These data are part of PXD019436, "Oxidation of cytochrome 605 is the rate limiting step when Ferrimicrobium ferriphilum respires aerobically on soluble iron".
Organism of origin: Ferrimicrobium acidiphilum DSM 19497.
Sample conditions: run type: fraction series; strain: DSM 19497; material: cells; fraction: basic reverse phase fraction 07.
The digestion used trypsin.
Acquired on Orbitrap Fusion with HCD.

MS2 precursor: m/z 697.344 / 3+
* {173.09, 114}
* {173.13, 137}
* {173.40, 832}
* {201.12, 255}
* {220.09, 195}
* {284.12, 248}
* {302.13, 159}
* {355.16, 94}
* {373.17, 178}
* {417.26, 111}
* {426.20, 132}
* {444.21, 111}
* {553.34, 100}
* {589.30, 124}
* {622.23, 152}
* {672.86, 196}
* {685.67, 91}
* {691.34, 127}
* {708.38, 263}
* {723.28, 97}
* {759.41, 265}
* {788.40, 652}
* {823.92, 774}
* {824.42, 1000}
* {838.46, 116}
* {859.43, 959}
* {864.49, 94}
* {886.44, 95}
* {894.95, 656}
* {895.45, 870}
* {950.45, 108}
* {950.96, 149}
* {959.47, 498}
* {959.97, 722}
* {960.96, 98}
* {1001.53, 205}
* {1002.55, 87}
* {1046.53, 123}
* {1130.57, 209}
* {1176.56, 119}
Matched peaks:
y3+	417.26
y5+	589.30
y7+	759.41
y9+	1001.53
y10+	1130.57
y12++	672.86
y13++	708.38
y14++	788.40
y15++	823.92
y16++	859.43
y17++	894.95
y18++	959.47
b2+	173.09
b3+	302.13
b4+	373.17
b5+	444.21
y17-NH3++	886.44
y18-H2O++	950.45
y18-NH3++	950.96
b3-H2O+	284.12
b4-H2O+	355.16
b5-H2O+	426.20
p-H2O+++	691.34
y15++ M+1	824.42
y17++ M+1	895.45
y18++ M+1	959.97
Top hit: ATEAAAC(+57.02)ATLEEIGLGDKNR, near certain
Cleavages seen: 12 of 19
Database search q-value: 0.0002
Protein: Transketolase (tkt3, A0A0D8FUT9)
Residues: 664-683
Protein's organism: Ferrimicrobium acidiphilum
Residues the ladder does not order: A1-T2, T9-L10, E12-I13, G14-L15, G16-D17, K18-R20